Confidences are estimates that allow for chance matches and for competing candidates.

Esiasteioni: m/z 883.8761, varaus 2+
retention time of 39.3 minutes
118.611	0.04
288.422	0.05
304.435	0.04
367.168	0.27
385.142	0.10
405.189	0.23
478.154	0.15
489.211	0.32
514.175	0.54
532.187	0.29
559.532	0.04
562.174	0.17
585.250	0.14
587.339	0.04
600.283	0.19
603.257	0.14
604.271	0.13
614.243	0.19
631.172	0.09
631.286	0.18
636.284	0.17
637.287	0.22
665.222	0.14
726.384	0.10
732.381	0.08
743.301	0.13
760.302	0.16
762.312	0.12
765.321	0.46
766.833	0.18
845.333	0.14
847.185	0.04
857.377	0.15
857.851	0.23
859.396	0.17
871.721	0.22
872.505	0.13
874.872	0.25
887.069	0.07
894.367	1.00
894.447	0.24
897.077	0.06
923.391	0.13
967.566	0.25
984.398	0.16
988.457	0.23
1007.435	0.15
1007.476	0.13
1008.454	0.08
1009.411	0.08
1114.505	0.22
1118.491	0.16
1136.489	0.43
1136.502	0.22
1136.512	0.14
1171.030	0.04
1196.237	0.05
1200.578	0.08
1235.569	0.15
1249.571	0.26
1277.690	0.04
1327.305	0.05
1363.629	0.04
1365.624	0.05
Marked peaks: 385.14 (b4-H2O), 489.21 (y3), 514.18 (b5-H2O), 532.19 (b5), 636.28 (y4), 760.30 (b7), 765.32 (y5), 766.83 (y12-H2O^2), 874.87 (precursor-H2O^2), 894.37 (y6), 1007.44 (y7), 1118.49 (y8-H2O), 1136.49 (y8), 1235.57 (y9)
Candidate: ESGEEVEIEEFY(ph)VK (confidence 0.99)
Elemental formula: C75H112N15O32P | From protein: Chromodomain-helicase-DNA-binding protein 7 (CHD7, Q9P2D1) | Species: Homo sapiens | Measured neutral mass: 1765.738 Da | Order not fixed by the main ion series: E1-E5, Y12-K14

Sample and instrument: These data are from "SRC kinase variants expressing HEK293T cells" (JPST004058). Sample source (organism): Homo sapiens. Conditions of this sample: strain: HEK293T; material: cell lysate; extract: TiO2 phosphopeptide enrichment. Digestion: trypsin.